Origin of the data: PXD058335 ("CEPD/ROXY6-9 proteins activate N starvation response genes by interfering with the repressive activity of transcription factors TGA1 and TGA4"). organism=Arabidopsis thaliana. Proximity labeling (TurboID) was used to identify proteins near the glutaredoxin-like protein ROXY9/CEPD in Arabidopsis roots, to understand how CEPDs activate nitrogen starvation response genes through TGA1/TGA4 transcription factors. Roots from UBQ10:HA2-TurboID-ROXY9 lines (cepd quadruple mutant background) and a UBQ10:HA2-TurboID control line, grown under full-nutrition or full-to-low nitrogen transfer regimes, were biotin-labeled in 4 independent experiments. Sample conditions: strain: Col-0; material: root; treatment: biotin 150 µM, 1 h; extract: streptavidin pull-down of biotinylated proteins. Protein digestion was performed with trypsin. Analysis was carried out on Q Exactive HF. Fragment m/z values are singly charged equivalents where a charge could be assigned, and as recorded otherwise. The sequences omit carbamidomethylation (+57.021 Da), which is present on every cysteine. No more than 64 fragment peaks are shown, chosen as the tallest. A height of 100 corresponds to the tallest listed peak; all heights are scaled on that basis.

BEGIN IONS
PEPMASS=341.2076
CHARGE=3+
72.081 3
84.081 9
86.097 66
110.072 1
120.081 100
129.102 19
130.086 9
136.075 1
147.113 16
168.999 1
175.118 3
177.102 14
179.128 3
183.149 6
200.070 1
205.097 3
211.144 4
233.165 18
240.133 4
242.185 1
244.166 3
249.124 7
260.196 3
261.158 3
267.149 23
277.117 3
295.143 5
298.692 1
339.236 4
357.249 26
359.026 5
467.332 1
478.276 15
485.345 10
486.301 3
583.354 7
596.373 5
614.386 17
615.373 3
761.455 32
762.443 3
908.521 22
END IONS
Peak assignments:
| m/z | ion |
|---|---|
| 147.113 | y1 |
| 260.196 | y2 |
| 357.249 | y3 |
| 179.128 | y3++ |
| 485.345 | y4 |
| 614.386 | y5 |
| 761.455 | y6 |
| 908.521 | y7 |
| 261.158 | b2 |
| 129.102 | y1-H2O |
| 130.086 | y1-NH3 |
| 242.185 | y2-H2O |
| 339.236 | y3-H2O |
| 467.332 | y4-H2O |
| 596.373 | y5-H2O |
| 298.692 | y5-H2O++ |
| 233.165 | a2 |
| 183.149 | internal PI-CO |
| 211.144 | internal PI |
| 249.124 | internal FE-CO |
| 267.149 | internal FF-CO |
| 277.117 | internal FE |
| 295.143 | internal FF |
| 84.081 | imm(K-NH3) |
| 86.097 | imm(L/I) |
| 120.081 | imm(F) |
Candidates, best first: {"LFFEKPIK": "high, 99%"}
Modifications: none
Elemental formula: C52H80N10O11
Monoisotopic mass: 1020.6008 Da
Share of listed intensity explained: 85%
Observed mass: 1020.601 Da